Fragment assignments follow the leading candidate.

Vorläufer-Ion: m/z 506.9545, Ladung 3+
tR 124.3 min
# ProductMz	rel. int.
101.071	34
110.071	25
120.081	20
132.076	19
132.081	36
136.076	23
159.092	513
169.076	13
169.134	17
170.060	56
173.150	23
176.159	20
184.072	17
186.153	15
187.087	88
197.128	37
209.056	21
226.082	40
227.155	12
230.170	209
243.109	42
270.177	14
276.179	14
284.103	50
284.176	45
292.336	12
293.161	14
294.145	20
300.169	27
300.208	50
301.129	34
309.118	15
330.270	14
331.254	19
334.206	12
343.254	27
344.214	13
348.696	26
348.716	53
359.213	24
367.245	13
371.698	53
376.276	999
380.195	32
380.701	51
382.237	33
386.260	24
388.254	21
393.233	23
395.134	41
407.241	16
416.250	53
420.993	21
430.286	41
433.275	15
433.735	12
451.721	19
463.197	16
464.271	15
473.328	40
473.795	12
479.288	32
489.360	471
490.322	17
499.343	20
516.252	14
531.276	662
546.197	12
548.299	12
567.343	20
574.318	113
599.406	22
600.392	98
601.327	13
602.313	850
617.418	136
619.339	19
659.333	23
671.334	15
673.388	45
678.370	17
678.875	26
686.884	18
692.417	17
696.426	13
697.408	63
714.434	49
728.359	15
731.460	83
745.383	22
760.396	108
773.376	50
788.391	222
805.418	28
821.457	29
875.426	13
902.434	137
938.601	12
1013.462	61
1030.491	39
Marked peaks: Imm-Q = 101.071, Imm-W = 159.092, tag ion = 230.170, internal-NQ = 243.109, internal-WN = 301.129, y1 = 376.276, a1 = 388.254, b1 = 416.250, y2 = 489.360, b2 = 531.276, a3 = 574.318, y3-H2O = 599.406, y3-NH3 = 600.392, b3 = 602.313, y3 = 617.418, y4-NH3 = 714.434, y4 = 731.460, a4 = 760.396, b4 = 788.391, b5 = 902.434, b6-NH3 = 1013.462, b6 = 1030.491
Likeliest peptide: [+229.1629]-WDAWNQLK[+229.1629] [very strong, 99%]
Molecular formula: C66[13C]8H109N15[15N]2O17
Explained intensity: 72%
Bond coverage: 7 of 7
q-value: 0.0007
Protein: Acyl-CoA-binding protein (REEP5, A0ABI7WN12)
Neutral mass: 1517.842 Da
Order taken from the database: none

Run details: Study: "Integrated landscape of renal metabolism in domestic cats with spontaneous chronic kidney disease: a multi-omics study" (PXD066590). The sample was obtained from Felis catus. Sample details: material: kidney medulla. Proteins were subjected to digestion with trypsin. Data were collected on Orbitrap Fusion Lumos.